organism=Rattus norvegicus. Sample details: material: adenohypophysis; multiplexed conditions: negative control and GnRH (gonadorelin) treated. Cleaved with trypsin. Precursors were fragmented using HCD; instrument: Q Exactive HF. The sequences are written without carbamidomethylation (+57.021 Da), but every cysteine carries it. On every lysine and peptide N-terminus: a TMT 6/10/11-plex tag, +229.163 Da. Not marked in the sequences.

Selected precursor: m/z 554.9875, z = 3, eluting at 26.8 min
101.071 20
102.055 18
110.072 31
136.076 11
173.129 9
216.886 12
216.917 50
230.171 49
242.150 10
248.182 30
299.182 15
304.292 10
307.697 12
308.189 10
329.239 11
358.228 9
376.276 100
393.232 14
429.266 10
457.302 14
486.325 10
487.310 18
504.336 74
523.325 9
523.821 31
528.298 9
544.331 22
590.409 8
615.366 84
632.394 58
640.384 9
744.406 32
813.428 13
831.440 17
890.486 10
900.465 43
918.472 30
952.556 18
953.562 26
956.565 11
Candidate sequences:
#1 VQSAESSLQQK, 0.99
Precursor error: +3.2 ppm
Share of listed intensity explained: 65%
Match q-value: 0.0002
Source protein: RUN and FYVE domain-containing protein 1 (Rufy1, F1LR42)
Organism: Rattus norvegicus
Residues whose order the peaks leave open: none
Fragment assignments: Q immonium (101.071); E immonium (102.055); cleaved tag (230.171); int(LQ) (242.150); y3-NH3²⁺ (308.189); b1 (329.239); y1 (376.276); b2 (457.302); y2-H2O (486.325); y2-NH3 (487.310); y2 (504.336); b3 (544.331); b4 (615.366); y3 (632.394); b5 (744.406); b6-H2O (813.428); b6 (831.440); b7-H2O (900.465); b7 (918.472)